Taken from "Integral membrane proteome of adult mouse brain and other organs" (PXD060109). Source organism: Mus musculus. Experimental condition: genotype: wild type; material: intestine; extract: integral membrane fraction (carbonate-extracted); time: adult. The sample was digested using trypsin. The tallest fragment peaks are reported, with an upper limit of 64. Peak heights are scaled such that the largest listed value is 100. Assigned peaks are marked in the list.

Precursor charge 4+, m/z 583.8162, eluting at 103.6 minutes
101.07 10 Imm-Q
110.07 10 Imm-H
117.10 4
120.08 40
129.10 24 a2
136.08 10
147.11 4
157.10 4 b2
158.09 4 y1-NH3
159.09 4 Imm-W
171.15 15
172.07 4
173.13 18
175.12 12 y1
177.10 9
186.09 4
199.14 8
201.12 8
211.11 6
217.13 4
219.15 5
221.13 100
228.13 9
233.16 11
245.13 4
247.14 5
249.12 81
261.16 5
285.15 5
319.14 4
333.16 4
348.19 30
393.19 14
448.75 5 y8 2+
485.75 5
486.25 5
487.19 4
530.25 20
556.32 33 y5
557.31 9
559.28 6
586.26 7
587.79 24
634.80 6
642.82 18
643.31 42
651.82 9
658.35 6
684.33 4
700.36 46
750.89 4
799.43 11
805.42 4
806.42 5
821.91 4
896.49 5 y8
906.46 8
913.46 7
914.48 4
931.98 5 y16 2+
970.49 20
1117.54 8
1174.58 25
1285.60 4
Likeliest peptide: GVISLSLNTHWVEPKDPGVQR
Posterior probability: 0.90
Calculated monoisotopic mass: 2331.2335 Da; Matched intensity: 14%; Bond coverage: 5 of 20; Protein match: Lactase/phlorizin hydrolase (Lct, F8VPT3); Protein positions: 1121-1141; Protein's organism: Mus musculus; Observed mass: 2331.236 Da; Order taken from the database: G1-V2, I3-L5, S6-E13, P14-D16, P17-Q20